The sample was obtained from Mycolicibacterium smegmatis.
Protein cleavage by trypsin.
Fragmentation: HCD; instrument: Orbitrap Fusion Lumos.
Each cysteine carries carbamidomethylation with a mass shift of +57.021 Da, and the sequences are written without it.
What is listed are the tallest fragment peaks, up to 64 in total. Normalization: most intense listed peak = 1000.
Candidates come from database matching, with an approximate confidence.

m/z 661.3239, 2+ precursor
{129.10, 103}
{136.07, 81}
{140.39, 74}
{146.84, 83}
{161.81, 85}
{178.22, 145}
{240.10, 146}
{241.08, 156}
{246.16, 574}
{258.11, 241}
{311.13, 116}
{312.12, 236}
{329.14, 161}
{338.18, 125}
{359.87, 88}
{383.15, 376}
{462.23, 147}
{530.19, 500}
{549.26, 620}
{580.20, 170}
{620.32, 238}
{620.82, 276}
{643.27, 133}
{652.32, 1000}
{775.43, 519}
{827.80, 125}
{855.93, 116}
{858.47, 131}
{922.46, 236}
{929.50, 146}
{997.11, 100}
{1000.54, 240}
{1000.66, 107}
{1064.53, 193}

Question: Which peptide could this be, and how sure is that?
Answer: QEAAM[Oxidation]LLSTDAR, probability 0.99

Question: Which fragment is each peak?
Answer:
240.10,b2-H2O
241.08,b2-NH3
246.16,y2
258.11,b2
311.13,b3-H2O
312.12,b3-NH3
329.14,b3
383.15,b4-NH3
462.23,y4
530.19,b5-NH3
549.26,y5
643.27,b6-NH3
652.32,parent-H2O²⁺
775.43,y7
858.47,y8-CH4SO
922.46,y8
929.50,y9-CH4SO
1000.54,y10-CH4SO
1064.53,y10

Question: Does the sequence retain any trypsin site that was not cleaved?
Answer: No site was missed.

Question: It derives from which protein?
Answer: Fatty acid synthase (MSMEI_4637, I7GCU8), residues 3069 to 3080.

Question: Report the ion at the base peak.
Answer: The ion observed at m/z 652.32 is parent-H2O²⁺. It represents the whole peptide after loss of water.

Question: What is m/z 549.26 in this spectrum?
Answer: At m/z 549.26 the ion is y5, which denotes the last 5 residues (STDAR), charge 1+.